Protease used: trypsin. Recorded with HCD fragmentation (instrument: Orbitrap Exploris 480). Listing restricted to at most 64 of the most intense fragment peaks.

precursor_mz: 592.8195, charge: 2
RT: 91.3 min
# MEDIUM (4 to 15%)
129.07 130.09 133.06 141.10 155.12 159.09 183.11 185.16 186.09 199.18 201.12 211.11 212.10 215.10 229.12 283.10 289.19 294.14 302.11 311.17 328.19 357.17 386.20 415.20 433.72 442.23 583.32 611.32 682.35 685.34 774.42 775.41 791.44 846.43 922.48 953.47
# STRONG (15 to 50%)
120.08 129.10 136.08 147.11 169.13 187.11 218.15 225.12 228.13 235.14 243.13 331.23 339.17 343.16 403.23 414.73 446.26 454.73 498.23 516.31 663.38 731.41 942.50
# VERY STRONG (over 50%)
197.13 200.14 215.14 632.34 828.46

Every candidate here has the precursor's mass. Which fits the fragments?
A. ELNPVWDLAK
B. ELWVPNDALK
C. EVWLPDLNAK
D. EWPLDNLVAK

Candidate A, ELNPVWDLAK. b and y ions matched to peaks: 11 for A, 5 for B, 4 for C and 2 for D.

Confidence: 99%
Fragment matches: {"129.10": "y1-H2O", "130.09": "y1-NH3", "147.11": "y1", "159.09": "imm W", "169.13": "internal PV-CO", "197.13": "internal PV", "200.14": "y2-H2O", "201.12": "y2-NH3", "212.10": "internal NP", "215.14": "a2", "218.15": "y2", "225.12": "b2-H2O", "228.13": "internal LN", "229.12": "internal DL", "243.13": "b2", "302.11": "internal WD", "311.17": "internal NPV", "331.23": "y3", "339.17": "b3-H2O", "357.17": "b3", "414.73": "y7 2+", "415.20": "internal WDL", "446.26": "y4", "498.23": "internal PVWD", "611.32": "internal PVWDL", "632.34": "y5", "682.35": "internal PVWDLA", "731.41": "y6", "828.46": "y7", "942.50": "y8"}